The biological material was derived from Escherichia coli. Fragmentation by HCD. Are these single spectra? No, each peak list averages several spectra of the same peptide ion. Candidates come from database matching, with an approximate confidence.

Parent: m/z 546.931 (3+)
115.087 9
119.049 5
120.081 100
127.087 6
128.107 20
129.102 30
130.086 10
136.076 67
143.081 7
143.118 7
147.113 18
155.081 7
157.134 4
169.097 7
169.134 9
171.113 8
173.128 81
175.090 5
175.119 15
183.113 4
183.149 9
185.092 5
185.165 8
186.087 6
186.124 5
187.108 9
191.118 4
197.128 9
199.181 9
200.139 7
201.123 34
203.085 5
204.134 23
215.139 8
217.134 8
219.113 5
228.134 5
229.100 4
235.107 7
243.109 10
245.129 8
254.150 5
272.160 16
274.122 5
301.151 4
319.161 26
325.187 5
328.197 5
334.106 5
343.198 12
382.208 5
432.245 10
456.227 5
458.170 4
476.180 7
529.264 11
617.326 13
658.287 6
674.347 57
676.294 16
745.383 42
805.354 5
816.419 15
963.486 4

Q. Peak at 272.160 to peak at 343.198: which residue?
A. Gap of 71.038 observed, consistent with residue mass 71.037 for alanine (A).

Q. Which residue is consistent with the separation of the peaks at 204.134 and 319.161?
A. The gap is 115.027, which matches aspartate (D), residue mass 115.027.

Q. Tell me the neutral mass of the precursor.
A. First m/z − 1.00728, then × 3: 1637.771 Da.

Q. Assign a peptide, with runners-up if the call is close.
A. TVAAMSDFAAGANIDGK - 99%

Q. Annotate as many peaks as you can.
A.
- 115.087: AA-CO internal
- 120.081: imm F
- 129.102: y1-H2O
- 130.086: y1-NH3
- 143.081: AA internal
- 143.118: VA-CO internal
- 147.113: y1
- 171.113: VA internal
- 173.128: a2
- 175.090: AM-CO internal
- 183.113: b2-H2O
- 186.087: AN internal
- 186.124: y2-H2O
- 187.108: y2-NH3
- 191.118: FA-CO internal
- 200.139: NI-CO internal
- 201.123: b2
- 203.085: AM internal
- 204.134: y2
- 219.113: FA internal
- 228.134: NI internal
- 243.109: GAN internal
- 254.150: b3-H2O
- 272.160: b3
- 274.122: AAM internal
- 301.151: y3-H2O
- 319.161: y3
- 325.187: b4-H2O
- 334.106: MSD internal
- 343.198: b4
- 432.245: y4
- 456.227: b5-H2O
- 529.264: y5-NH3
- 617.326: y6
- 658.287: b7-H2O
- 674.347: y7
- 676.294: b7
- 745.383: y8
- 805.354: b8-H2O
- 816.419: y9
- 963.486: y10

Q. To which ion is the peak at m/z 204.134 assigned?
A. That peak, m/z 204.134, is y2: the last 2 residues (GK), charge 1+.